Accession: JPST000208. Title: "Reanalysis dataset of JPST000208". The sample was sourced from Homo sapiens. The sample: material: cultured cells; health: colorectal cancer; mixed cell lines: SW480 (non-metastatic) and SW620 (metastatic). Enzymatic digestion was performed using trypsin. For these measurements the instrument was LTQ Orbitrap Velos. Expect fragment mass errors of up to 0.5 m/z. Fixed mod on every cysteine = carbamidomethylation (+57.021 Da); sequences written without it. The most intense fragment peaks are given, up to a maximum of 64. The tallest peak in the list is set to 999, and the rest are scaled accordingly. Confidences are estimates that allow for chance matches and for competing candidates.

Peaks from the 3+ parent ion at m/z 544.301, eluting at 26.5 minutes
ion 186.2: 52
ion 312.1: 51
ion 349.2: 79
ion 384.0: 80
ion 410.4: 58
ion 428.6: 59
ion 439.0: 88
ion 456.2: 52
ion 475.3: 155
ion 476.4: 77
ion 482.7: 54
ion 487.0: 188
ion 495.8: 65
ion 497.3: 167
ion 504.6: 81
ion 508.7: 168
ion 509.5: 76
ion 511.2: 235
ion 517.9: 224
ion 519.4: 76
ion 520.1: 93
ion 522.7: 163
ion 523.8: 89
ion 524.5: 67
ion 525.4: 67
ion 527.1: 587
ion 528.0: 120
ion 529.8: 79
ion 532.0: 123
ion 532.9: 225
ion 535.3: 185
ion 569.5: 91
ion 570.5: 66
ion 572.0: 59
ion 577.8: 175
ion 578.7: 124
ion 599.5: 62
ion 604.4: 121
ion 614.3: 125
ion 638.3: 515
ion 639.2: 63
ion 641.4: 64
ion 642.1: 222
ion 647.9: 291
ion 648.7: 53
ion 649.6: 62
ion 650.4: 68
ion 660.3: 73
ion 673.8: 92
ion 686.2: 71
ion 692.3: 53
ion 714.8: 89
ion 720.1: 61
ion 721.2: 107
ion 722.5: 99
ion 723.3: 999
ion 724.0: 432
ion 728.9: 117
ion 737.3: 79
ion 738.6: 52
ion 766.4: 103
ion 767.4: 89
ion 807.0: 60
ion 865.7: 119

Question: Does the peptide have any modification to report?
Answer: No modifications to list.

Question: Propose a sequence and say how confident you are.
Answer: GKYKFLQKYYHR
ID confidence: 0.99

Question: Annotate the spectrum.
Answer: {"312.1": "y2", "475.3": "y3", "638.3": "y4", "766.4": "y5", "504.6": "y7²⁺", "577.8": "y8²⁺", "642.1": "y9²⁺", "723.3": "y10²⁺", "186.2": "b2", "349.2": "b3", "865.7": "b7", "497.3": "b8²⁺", "728.9": "b11²⁺", "639.2": "y4 13C"}

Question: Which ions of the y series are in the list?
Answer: y2, y3, y4, y5, y7, y8, y9 and y10.

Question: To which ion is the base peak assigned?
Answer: The annotation at m/z 723.3 is y10²⁺, which stands for the last 10 residues (YKFLQKYYHR), charge 2+.